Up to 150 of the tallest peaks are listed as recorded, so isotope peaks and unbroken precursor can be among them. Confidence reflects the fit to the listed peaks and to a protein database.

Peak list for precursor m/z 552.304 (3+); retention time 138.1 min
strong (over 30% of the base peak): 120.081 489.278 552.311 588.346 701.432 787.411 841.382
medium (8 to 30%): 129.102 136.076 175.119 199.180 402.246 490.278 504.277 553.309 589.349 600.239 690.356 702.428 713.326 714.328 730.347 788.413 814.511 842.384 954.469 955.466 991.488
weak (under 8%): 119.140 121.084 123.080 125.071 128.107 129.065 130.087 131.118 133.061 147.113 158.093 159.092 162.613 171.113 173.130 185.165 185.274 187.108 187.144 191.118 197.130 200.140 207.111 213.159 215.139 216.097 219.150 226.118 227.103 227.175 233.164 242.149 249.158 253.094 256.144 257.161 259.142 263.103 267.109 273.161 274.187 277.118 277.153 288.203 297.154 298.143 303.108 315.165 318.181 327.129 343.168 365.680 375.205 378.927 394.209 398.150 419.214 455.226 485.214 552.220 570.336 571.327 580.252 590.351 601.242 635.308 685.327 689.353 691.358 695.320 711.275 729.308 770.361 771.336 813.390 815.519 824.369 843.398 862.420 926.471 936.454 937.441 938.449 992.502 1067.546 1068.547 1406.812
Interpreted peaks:
  175.119 y1+ +R
  274.187 y2+ +V
  402.246 y3+ +Q
  489.278 y4+ +S
  588.346 y5+ +V
  701.432 y6+ +L
  814.511 y7+ +L
  485.214 b4+
  600.239 b5+ +D
  713.326 b6+ +L
  841.382 b7+ +Q
  954.469 b8+ +L
  1067.546 b9+ +L
  158.093 y1-NH3+
  257.161 y2-NH3+
  570.336 y5-H2O+
  571.327 y5-NH3+
  695.320 b6-H2O+
  936.454 b8-H2O+
  937.441 b8-NH3+
  191.118 a2+
  685.327 a6+
  813.390 a7+
  926.471 a8+
  185.165 internal LV-CO
  187.108 internal VS
  199.180 internal LL-CO
  213.159 internal LV
  216.097 internal SQ
  227.175 internal LL
  242.149 internal LQ
  253.094 internal HD
  267.109 internal EH
  277.118 internal FE
  297.154 internal VSQ-H2O
  315.165 internal VSQ
  120.081 Imm-F
  121.084 Imm-F isotope
  490.278 y4+ isotope
  589.349 y5+ isotope
  590.351 y5+ 2nd isotope
  601.242 b5+ isotope
  714.328 b6+ isotope
  815.519 y7+ isotope
  842.384 b7+ isotope
  938.449 b8-NH3+ isotope
  955.466 b8+ isotope
  1068.547 b9+ isotope
First choice: AFEHDLQLLVSQVR - near certain, 99%
Mods: none; Explained intensity: 68%; Bond coverage: 10 of 13; Organism: Mus musculus

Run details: Organism(s): Mus musculus. The sample: material: whole brain lysate immunoprecipitate; treatment: anti-Gαo IP, GDP; dose: 100 µM nucleotide; extract: gel plug in-gel tryptic digest. The protease here was trypsin. The instrument in this experiment was Q Exactive Plus; ions were fragmented by HCD.